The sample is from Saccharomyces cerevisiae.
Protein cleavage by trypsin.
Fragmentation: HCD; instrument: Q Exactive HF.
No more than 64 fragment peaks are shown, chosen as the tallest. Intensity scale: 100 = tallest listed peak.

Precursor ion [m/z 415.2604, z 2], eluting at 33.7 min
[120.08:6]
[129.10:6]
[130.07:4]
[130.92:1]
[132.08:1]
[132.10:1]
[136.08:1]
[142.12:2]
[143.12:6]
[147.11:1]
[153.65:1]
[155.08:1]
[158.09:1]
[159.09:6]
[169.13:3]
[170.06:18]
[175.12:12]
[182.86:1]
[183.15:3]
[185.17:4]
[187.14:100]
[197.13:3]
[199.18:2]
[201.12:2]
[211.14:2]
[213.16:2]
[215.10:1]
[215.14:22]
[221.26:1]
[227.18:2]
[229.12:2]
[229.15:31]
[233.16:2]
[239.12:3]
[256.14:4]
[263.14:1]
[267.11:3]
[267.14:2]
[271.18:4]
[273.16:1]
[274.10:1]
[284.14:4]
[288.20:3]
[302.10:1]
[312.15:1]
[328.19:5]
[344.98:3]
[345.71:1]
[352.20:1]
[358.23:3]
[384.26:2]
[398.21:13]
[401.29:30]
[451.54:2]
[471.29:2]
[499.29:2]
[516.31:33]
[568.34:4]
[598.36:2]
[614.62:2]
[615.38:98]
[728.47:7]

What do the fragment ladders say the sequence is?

Taking the precursor at m/z 415.2604 with its charge of 2+, we get a neutral mass of 828.506 Da.

Stepping through the y ions from the C-terminus, beginning from water plus a proton (19.018):
y1 175.12: +156.10 = R
y2 288.20: +113.08 = L/I
y3 401.29: +113.09 = L/I
y4 516.31: +115.02 = D
y5 615.38: +99.07 = V
y6 728.47: +113.09 = L/I
Between the last y ion and the whole peptide (MH+): 101.04 = T

The peptide comes out as TLVDLLR, calculated mass 828.507 Da. The masses do not tell L from I, so that choice is not read from the ladders.

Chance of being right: 99%
Fragment ions: 158.09: y1-NH3 | 175.12: y1 | 185.17: internal-LV-CO | 187.14: a2 | 197.13: b2-H2O | 199.18: internal-LL-CO | 213.16: internal-LV | 215.10: internal-VD | 215.14: b2 | 227.18: internal-LL | 271.18: y2-NH3 | 288.20: y2 | 328.19: internal-LVD | 384.26: y3-NH3 | 401.29: y3 | 499.29: y4-NH3 | 516.31: y4 | 598.36: y5-NH3 | 615.38: y5 | 728.47: y6